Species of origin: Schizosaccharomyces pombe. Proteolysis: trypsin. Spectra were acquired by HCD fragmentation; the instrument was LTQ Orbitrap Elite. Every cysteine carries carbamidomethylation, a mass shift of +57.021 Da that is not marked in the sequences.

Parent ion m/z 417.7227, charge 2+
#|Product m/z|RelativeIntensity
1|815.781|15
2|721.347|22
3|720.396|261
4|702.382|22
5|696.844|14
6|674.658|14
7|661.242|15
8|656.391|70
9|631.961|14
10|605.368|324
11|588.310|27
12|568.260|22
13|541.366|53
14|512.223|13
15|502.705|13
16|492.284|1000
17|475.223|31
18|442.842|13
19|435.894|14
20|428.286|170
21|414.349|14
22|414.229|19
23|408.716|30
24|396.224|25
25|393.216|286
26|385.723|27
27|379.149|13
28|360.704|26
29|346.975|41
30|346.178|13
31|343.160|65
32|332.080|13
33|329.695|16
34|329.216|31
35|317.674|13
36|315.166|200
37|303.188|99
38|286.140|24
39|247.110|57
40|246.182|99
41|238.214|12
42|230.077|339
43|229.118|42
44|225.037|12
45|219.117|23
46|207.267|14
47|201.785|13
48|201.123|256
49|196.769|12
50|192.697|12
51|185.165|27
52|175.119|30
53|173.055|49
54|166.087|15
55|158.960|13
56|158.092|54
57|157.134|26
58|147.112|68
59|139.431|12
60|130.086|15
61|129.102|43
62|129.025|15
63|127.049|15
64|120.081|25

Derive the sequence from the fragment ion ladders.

From precursor m/z 417.7227 and charge 2+, the neutral mass comes to 833.431 Da.

Reading the y ions from the C-terminus, with water plus a proton (19.018) as the start:
y1 147.112: +128.094 = K
y2 246.182: +99.070 = V
y3 393.216: +147.034 = M(+15.99)
y4 492.284: +99.068 = V
y5 605.368: +113.084 = L/I
y6 720.396: +115.028 = D
Subtracting the last y ion from MH+: 114.04 = a gap consistent with N, or G + G

We read the b series from the N-terminus, starting from a proton (1.007):
b ion 230.077: +229.070 = a gap that could be D + N
b ion 343.160: +113.083 = L/I

Reading, N- to C-terminus: <gap 114.04>DLVM(+15.99)VK (unresolved stretches are given as masses). Read L as L or I.

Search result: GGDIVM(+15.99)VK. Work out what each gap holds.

- GG: calculated 114.043, observed 114.04
The whole peptide comes to 833.432 Da, against 833.431 measured.

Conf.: 0.99
Ions assigned:
- y1-18, 129.102
- y1-17, 130.086
- y1, 147.112
- internal-GD, 173.055
- internal-DI-28, 201.123
- internal-VM(+15.99)-28, 219.117
- internal-DI, 229.118
- b3, 230.077
- y2, 246.182
- internal-VM(+15.99), 247.110
- internal-GDI, 286.140
- y5^2, 303.188
- a4, 315.166
- y3-64, 329.216
- b4, 343.160
- internal-VM(+15.99)V, 346.178
- y6^2, 360.704
- prec-64^2, 385.723
- y3, 393.216
- prec-18^2, 408.716
- y4-64, 428.286
- internal-DIVM(+15.99), 475.223
- y4, 492.284
- y5, 605.368
- y6-18, 702.382
- y6, 720.396